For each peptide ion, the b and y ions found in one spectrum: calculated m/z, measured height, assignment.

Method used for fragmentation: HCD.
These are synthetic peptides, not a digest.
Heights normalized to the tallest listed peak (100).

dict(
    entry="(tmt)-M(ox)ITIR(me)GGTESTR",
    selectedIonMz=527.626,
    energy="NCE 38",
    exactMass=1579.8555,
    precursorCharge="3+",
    peak_list=[
    (175.12, 100, "y1"),
    (495.77, 98, "y9++"),
    (707.33, 71, "y7"),
    (363.20, 54, "y3"),
    (602.84, 30, "y11++"),
    (546.29, 21, "y10++"),
    (609.84, 15, "b9++"),
    (591.34, 14, "b3"),
    (653.36, 12, "b10++"),
    (650.31, 11, "y6"),
    (377.21, 9, "b1"),
    (490.29, 9, "b2"),
    (593.29, 9, "y5"),
    (276.17, 7, "y2"),
    (703.88, 7, "b11++"),
    (545.32, 5, "b8++"),
    (439.23, 4, "y8++"),
    (437.77, 3, "b5++"),
    (297.15, 2, "y5++"),
    (325.66, 2, "y6++")
]
)

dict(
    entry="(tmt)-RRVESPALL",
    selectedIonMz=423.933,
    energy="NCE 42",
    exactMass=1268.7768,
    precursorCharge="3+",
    peak_list=[
    (132.10, 100, "y1"),
    (477.79, 83, "b6++"),
    (385.75, 70, "b4++"),
    (500.31, 51, "y5"),
    (513.31, 35, "b7++"),
    (429.26, 32, "b5++"),
    (271.69, 30, "b2++"),
    (245.19, 17, "y2"),
    (321.22, 10, "b3++"),
    (954.57, 6, "b6")
]
)

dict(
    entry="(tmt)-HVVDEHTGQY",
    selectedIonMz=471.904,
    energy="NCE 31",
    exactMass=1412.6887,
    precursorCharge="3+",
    peak_list=[
    (367.23, 100, "b1"),
    (466.30, 56, "b2"),
    (809.44, 46, "b5"),
    (680.39, 37, "b4"),
    (552.79, 28, "b8++"),
    (182.08, 27, "y1"),
    (473.75, 25, "b6++"),
    (524.27, 18, "b7++"),
    (616.81, 18, "b9++"),
    (849.34, 11, "y7"),
    (184.12, 10, "b1++"),
    (233.65, 8, "b2++"),
    (565.37, 7, "b3"),
    (340.70, 6, "b4++"),
    (405.22, 5, "b5++"),
    (283.19, 4, "b3++"),
    (948.41, 4, "y8"),
    (605.27, 3, "y5"),
    (946.49, 3, "b6"),
    (734.31, 2, "y6"),
    (468.21, 1, "y4"),
    (1104.56, 1, "b8")
]
)

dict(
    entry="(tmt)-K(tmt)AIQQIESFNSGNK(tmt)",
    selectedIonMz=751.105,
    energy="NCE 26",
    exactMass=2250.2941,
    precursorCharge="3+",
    peak_list=[
    (514.34, 100, "b5++"),
    (635.40, 82, "b7++"),
    (570.88, 56, "b6++"),
    (678.92, 47, "b8++"),
    (634.37, 35, "y4"),
    (748.42, 35, "y5"),
    (450.31, 32, "b4++"),
    (547.34, 26, "y3"),
    (386.28, 18, "b3++"),
    (376.28, 12, "y1"),
    (329.74, 9, "b2++"),
    (490.32, 9, "y2"),
    (752.45, 9, "b9++"),
    (587.43, 6, "b1"),
    (658.47, 3, "b2")
]
)

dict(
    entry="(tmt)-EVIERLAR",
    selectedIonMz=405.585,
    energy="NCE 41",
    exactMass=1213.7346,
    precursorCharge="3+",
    peak_list=[
    (359.21, 100, "b1"),
    (458.28, 81, "b2"),
    (175.12, 59, "y1"),
    (428.77, 29, "y7++"),
    (246.16, 19, "y2"),
    (571.37, 18, "b3"),
    (258.17, 17, "y4++"),
    (700.41, 12, "b4"),
    (379.24, 6, "y6++"),
    (322.70, 2, "y5++"),
    (644.38, 2, "y5"),
    (856.54, 2, "y7"),
    (485.30, 1, "b6++"),
    (515.34, 1, "y4"),
    (757.47, 1, "y6")
]
)

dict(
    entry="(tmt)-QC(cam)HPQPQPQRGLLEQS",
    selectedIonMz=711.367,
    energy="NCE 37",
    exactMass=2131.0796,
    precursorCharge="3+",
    peak_list=[
    (655.32, 100, "b3"),
    (440.72, 56, "b5++"),
    (1252.66, 46, "y11"),
    (1027.55, 39, "y9"),
    (518.26, 38, "b2"),
    (328.16, 33, "b3++"),
    (358.23, 15, "b1"),
    (880.43, 13, "b5"),
    (950.00, 10, "b14++"),
    (376.69, 9, "b4++"),
    (553.27, 9, "b7++"),
    (885.48, 8, "b13++"),
    (828.93, 7, "b12++"),
    (234.11, 5, "y2"),
    (626.84, 5, "y11++"),
    (106.05, 3, "y1"),
    (772.39, 3, "b11++"),
    (802.44, 3, "y7"),
    (489.24, 2, "b6++"),
    (514.28, 2, "y9++")
]
)

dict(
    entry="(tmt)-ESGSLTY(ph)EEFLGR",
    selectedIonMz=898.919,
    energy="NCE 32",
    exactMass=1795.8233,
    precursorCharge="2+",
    peak_list=[
    (359.21, 100, "b1"),
    (175.12, 74, "y1"),
    (492.29, 73, "y4"),
    (232.14, 52, "y2"),
    (1305.54, 47, "b9"),
    (446.24, 43, "b2"),
    (1438.62, 43, "y12"),
    (621.34, 40, "y5"),
    (703.38, 40, "b5"),
    (804.43, 35, "b6"),
    (590.30, 34, "b4"),
    (345.22, 33, "y3"),
    (1176.50, 27, "b8"),
    (503.27, 26, "b3"),
    (1622.72, 23, "b12"),
    (1452.61, 22, "b10"),
    (1094.46, 21, "y8"),
    (1351.59, 21, "y11"),
    (1047.46, 20, "b7"),
    (1207.54, 18, "y9"),
    (1294.57, 13, "y10"),
    (993.41, 11, "y7"),
    (750.38, 10, "y6"),
    (1565.70, 10, "b11")
]
)

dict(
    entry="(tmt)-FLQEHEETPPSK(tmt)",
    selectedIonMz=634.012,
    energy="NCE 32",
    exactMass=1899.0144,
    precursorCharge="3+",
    peak_list=[
    (657.41, 100, "y4"),
    (329.21, 77, "y4++"),
    (560.36, 56, "y3"),
    (571.79, 52, "b7++"),
    (507.27, 50, "b6++"),
    (442.75, 45, "b5++"),
    (747.42, 33, "b4"),
    (622.31, 26, "b8++"),
    (280.68, 17, "y3++"),
    (758.46, 16, "y5"),
    (618.38, 13, "b3"),
    (463.31, 11, "y2"),
    (376.28, 8, "y1"),
    (490.32, 7, "b2"),
    (884.48, 7, "b5"),
    (887.50, 7, "y6"),
    (1142.57, 5, "b7"),
    (1243.62, 5, "b8"),
    (1016.55, 4, "y7"),
    (377.24, 3, "b1"),
    (670.84, 3, "b9++"),
    (1013.53, 3, "b6"),
    (508.78, 2, "y7++"),
    (577.31, 2, "y8++"),
    (379.73, 1, "y5++"),
    (444.26, 1, "y6++")
]
)

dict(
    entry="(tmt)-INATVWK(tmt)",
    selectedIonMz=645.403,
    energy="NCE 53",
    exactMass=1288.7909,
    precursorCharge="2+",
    peak_list=[
    (457.30, 100, "b2"),
    (343.25, 82, "b1"),
    (528.33, 67, "b3"),
    (376.28, 66, "y1"),
    (629.38, 45, "b4"),
    (562.36, 40, "y2"),
    (661.42, 10, "y3"),
    (762.47, 4, "y4"),
    (728.45, 3, "b5")
]
)

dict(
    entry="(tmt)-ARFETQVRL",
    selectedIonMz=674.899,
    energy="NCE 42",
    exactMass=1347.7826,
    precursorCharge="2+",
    peak_list=[
    (481.77, 100, "b6++"),
    (1061.59, 61, "b7"),
    (609.35, 60, "b8++"),
    (616.38, 56, "y5"),
    (892.49, 45, "y7"),
    (962.53, 45, "b6"),
    (531.30, 35, "b7++"),
    (301.21, 32, "b1"),
    (733.42, 28, "b4"),
    (288.20, 26, "y2"),
    (457.31, 26, "b2"),
    (834.47, 22, "b5"),
    (367.21, 18, "b4++"),
    (417.74, 16, "b5++"),
    (745.42, 15, "y6"),
    (604.38, 11, "b3"),
    (132.10, 8, "y1"),
    (387.27, 8, "y3")
]
)

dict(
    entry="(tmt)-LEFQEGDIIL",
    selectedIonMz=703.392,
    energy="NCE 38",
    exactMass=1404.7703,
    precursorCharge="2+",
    peak_list=[
    (1048.51, 100, "b7"),
    (472.30, 28, "b2"),
    (747.42, 28, "b4"),
    (619.37, 26, "b3"),
    (245.19, 13, "y2"),
    (1161.60, 10, "b8"),
    (876.47, 8, "b5"),
    (343.25, 7, "b1"),
    (473.30, 6, "y4"),
    (933.49, 4, "b6"),
    (132.10, 2, "y1"),
    (934.49, 2, "y8")
]
)

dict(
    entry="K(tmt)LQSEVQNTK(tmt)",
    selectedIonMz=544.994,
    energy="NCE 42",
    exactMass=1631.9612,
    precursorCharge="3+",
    peak_list=[
    (471.35, 100, "b2"),
    (591.37, 62, "y3"),
    (376.28, 52, "y1"),
    (815.48, 46, "b5"),
    (477.32, 36, "y2"),
    (719.42, 32, "y4"),
    (599.41, 27, "b3"),
    (686.44, 12, "b4"),
    (300.21, 8, "b3++"),
    (818.49, 7, "y5")
]
)